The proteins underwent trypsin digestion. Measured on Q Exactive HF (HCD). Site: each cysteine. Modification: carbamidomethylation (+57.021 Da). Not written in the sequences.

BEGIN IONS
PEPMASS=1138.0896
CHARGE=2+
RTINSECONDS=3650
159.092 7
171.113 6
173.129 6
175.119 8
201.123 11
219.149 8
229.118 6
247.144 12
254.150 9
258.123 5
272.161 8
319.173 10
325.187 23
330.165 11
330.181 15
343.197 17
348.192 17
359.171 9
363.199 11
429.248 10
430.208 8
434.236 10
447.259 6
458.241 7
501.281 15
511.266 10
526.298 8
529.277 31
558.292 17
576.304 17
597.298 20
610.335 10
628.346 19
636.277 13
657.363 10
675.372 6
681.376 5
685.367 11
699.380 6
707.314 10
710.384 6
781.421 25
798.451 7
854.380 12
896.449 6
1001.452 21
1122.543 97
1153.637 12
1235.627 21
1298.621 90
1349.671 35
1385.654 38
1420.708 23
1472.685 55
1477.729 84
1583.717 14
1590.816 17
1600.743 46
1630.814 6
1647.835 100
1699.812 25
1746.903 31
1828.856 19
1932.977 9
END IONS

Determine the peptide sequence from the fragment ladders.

Precursor neutral mass is 2274.165 Da (m/z 1138.0896, charge state 2+).

The y ions, taken from the C-terminus, build up from water plus a proton (19.018):
y1 175.119: +156.101 = R
y3 363.199: +188.080 = possibly G + M, or S + T (order not shown)
y4 434.236: +71.037 = A
y5 597.298: +163.062 = Y
y6 710.384: +113.086 = L/I
y7 781.421: +71.037 = A
y8 896.449: +115.028 = D
y10 1122.543: +226.094 = possibly E + P (order not shown)
y11 1235.627: +113.084 = L/I
y12 1349.671: +114.044 = N
y13 1420.708: +71.037 = A
y14 1477.729: +57.021 = G
y15 1590.816: +113.087 = L/I
y16 1647.835: +57.019 = G
y17 1746.903: +99.068 = V
y18 1932.977: +186.074 = W
Delta mass, final y ion to intact peptide (MH+): 342.19 = possibly R + W (order not shown)

b ions: N-terminus first, starting mass one proton (1.007):
b2 171.113: +170.106 = possibly A + V, or G + L/I (order not shown)
b3 272.161: +101.048 = T
b4 343.197: +71.036 = A
b5 529.277: +186.080 = W
b6 628.346: +99.069 = V
b7 685.367: +57.021 = G
b8 798.451: +113.084 = L/I
b ion 1153.637: +355.186 = a stretch that the mass alone does not identify

Sequence with mass gaps: <170.106>TAWVGLGANL<226.094>DALYA<188.080>R. Each L may be isoleucine.

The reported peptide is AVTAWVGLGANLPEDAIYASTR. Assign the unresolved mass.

170.106 = AV (calculated 170.106)
226.094 = PE (calculated 226.095)
188.080 = ST (calculated 188.080)
The whole peptide comes to 2274.164 Da, against 2274.165 measured.

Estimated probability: 0.99
Interpreted peaks: 1647.835: y16, 1122.543: y10, 1477.729: y14, 1349.671: y12, 1746.903: y17, 529.277: b5, 781.421: y7, 325.187: b4-H2O, 1420.708: y13, 1235.627: y11, 597.298: y5, 628.346: b6, 1590.816: y15, 343.197: b4, 348.192: AIY internal, 501.281: a5, 1153.637: b12, 363.199: y3, 685.367: b7, 201.123: VT internal, 434.236: y4, 511.266: b5-H2O, 610.335: b6-H2O, 359.171: TAW internal, 254.150: b3-H2O, 1932.977: y18, 272.161: b3, 175.119: y1, 458.241: VTAW internal, 159.092: imm(W), 798.451: b8, 173.129: VT-CO internal, 1630.814: y16-NH3, 896.449: y8, 171.113: b2, 710.384: y6, 258.123: AW internal